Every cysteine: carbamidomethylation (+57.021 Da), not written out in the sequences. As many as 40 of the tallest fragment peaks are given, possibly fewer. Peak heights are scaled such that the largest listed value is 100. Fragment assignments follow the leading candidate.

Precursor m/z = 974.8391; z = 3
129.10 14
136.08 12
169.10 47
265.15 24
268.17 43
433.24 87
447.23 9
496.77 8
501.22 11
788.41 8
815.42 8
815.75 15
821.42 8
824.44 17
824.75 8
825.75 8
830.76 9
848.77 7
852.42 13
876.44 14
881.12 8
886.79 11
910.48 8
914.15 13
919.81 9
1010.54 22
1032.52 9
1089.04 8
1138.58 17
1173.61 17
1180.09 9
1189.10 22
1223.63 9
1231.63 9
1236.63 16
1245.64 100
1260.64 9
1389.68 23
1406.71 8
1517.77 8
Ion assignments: 265.15 y2 +VF | 433.24 y4 +PA | 501.22 b4 | 824.44 b7 +PLI | 1010.54 b9 +SV | 1173.61 b10 +Y | 1260.64 b11 +S | 1389.68 b12 +E | 1517.77 b13 +K | 852.42 b15(2+) +GE | 1089.04 b20(2+) | 1138.58 b21(2+) +V | 1189.10 b22(2+) +T | 1245.64 b23(2+) +L | 447.23 b8-18(2+) | 496.77 b9-18(2+) | 1180.09 b22-18(2+) | 1236.63 b23-18(2+) | 169.10 PA internal | 268.17 PAV internal | 136.08 immonium Y
Best hit: [Acetyl]-ACARPLISVYSEKGESSGKNVTLPAVF
Confidence in the match: secure, 99%
Elemental formula: C129H208N34O41S; Calculated mass: 2921.4957 Da; Share of listed intensity explained: 74%; Backbone bonds with an ion: 13 of 26; Protein: Large ribosomal subunit protein uL4 (RPL4, P36578); Protein positions: 2-28; Measured neutral mass: 2921.495 Da

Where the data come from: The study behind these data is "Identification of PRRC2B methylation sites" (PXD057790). The sample under study is from Homo sapiens. Conditions of this sample: strain: HEK 293T; extract: chymotrypsin digest. Proteins were digested with chymotrypsin. Instrument and fragmentation method: Q Exactive, HCD.